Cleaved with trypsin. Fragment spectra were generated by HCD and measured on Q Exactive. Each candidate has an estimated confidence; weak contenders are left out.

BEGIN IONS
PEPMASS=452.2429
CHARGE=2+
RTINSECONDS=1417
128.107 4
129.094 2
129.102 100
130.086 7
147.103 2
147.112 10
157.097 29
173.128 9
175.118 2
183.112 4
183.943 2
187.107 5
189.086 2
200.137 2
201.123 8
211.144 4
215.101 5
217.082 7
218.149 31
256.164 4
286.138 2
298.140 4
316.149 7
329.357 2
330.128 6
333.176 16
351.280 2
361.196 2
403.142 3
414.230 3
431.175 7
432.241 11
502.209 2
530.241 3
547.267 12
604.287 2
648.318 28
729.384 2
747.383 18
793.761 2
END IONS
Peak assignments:
129.102: a2
130.086: y1-NH3
147.112: y1
157.097: b2
187.107: int. DV-CO
189.086: int. TD-CO
200.137: y2-H2O
201.123: y2-NH3
215.101: int. DV
217.082: int. TD
218.149: y2
256.164: b3
286.138: int. VDA
316.149: y3-NH3
330.128: int. DVD
333.176: y3
414.230: y4-H2O
431.175: int. TDVD
432.241: y4
530.241: y5-NH3
547.267: y5
648.318: y6
729.384: y7-H2O
747.383: y7
ID: GVVTDVDAK - 99%
Precursor error: +0.4 ppm | Explained intensity: 87% | Bond coverage: 7 of 8 | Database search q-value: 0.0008 | Residues whose order the peaks leave open: G1-V2